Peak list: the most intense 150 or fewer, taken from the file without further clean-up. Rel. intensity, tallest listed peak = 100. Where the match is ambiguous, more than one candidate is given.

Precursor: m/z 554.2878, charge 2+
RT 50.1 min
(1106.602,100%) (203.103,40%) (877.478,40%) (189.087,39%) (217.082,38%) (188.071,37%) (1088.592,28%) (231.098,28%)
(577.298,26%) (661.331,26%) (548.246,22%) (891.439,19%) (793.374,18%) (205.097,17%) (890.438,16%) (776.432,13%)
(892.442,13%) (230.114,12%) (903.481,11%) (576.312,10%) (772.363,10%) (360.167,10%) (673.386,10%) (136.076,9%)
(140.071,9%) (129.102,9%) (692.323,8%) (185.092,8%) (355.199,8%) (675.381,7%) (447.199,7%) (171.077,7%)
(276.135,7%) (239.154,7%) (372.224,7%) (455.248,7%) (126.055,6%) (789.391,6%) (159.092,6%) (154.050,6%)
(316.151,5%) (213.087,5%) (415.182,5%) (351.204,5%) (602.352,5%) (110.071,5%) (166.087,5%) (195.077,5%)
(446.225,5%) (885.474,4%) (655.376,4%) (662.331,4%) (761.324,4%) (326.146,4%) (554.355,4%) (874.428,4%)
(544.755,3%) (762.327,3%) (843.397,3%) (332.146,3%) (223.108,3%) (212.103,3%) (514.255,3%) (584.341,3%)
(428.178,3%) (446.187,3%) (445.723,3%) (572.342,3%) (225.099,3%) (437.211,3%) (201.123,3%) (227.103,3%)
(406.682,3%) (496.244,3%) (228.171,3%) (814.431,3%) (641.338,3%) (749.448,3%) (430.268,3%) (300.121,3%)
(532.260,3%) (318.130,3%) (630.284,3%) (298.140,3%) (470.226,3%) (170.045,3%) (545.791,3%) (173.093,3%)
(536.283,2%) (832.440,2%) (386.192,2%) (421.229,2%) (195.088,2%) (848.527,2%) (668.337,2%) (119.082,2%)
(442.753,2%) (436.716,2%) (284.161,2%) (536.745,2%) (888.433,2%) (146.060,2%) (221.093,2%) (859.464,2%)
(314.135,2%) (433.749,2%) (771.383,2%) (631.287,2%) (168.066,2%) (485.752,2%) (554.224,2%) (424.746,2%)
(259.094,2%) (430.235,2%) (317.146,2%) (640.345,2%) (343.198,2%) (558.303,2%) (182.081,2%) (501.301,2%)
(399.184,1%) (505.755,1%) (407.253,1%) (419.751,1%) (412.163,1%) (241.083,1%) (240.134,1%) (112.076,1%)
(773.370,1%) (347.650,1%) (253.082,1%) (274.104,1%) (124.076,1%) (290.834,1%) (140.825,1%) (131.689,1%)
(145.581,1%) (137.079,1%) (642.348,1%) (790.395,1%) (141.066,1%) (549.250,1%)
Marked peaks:
| m/z | ion |
|---|---|
| 159.092 | imm(W) |
| 203.103 | a2 |
| 205.097 | y1 |
| 213.087 | b2-H2O |
| 231.098 | b2 |
| 276.135 | y2 |
| 314.135 | b3-H2O |
| 332.146 | b3 |
| 372.224 | internal KTAA |
| 415.182 | b4-H2O |
| 430.235 | y8-H2O²⁺ |
| 430.268 | internal TTVK |
| 514.255 | b5-H2O |
| 532.260 | b5 |
| 558.303 | y5-H2O |
| 576.312 | y5 |
| 675.381 | y6 |
| 776.432 | y7 |
| 814.431 | b8-H2O |
| 832.440 | b8 |
| 859.464 | y8-H2O |
| 877.478 | y8 |
| 885.474 | b9-H2O |
| 903.481 | b9 |
Plausible peptides:
1. TETTVKTAAW: confident, 99%
Elemental formula: C49H78N12O17
Mass error: +0.2 ppm
Cleavages seen: 6 of 9
Neutral mass: 1106.561 Da
Order not shown by the fragments: T1-E2, K6-A8
Another precursor seems to contribute: SETQITSHGF [z=2] - y1 166.087, b2 217.082, y2 223.108, b3 318.130, y3 360.167, b4 446.187, y4 447.199, y5 548.246, y6 661.331, y7 789.391, y8 890.438

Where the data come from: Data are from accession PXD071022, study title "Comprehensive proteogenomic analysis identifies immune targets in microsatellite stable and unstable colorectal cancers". Species: Homo sapiens. Conditions of this sample: material: primary tumor tissue (sigmoid colon); clinical group: colon adenocarcinoma; extract: HLA class I peptides (W6/32 immunoprecipitation). Peptides analyzed as is, no protease digest. Note that the instrument was Orbitrap Ascend.